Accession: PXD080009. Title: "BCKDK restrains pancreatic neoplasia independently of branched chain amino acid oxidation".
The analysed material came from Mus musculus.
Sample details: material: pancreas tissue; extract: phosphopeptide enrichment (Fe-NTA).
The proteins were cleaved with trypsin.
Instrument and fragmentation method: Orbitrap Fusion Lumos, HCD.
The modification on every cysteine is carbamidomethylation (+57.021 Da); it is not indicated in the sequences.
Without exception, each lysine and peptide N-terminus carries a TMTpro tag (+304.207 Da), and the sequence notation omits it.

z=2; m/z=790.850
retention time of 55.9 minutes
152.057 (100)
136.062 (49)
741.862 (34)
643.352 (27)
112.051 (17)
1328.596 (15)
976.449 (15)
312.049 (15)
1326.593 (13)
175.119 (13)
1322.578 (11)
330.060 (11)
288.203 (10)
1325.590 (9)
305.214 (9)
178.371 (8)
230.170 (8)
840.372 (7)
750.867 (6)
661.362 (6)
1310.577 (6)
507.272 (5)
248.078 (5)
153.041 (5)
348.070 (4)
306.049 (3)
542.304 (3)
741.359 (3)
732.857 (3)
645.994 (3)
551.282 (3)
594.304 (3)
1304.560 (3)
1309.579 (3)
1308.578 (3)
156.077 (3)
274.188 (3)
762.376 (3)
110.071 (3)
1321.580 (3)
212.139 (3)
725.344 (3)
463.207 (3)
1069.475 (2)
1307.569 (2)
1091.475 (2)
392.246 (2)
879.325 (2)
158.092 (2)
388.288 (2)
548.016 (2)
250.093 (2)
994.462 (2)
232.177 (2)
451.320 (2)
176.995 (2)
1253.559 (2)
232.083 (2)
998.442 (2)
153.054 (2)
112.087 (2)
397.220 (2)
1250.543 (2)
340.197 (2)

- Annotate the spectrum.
  175.119 -> y1+ +R; 288.203 -> y2+ +I; 392.246 -> b1+ +S; 507.272 -> b2+ +D; 594.304 -> b3+ +S; 725.344 -> b4+ +M; 840.372 -> b5+ +D; 998.442 -> b7+ +TG; 1069.475 -> b8+ +A; 158.092 -> y1-NH3+; 542.304 -> y6-H3PO4+; 643.352 -> y7-H3PO4+; 976.449 -> y10-H3PO4+; 1091.475 -> y11-H3PO4+; 741.862 -> precursor-H3PO4++; 112.087 -> Imm-R-NH3; 305.214 -> whole tag

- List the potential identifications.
    SDSMDTGAGS(ph)IR, probability 99%

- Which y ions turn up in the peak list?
  y1 and y2.

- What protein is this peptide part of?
  ATPase inhibitor, mitochondrial (Atp5if1, O35143), residues 30 to 41.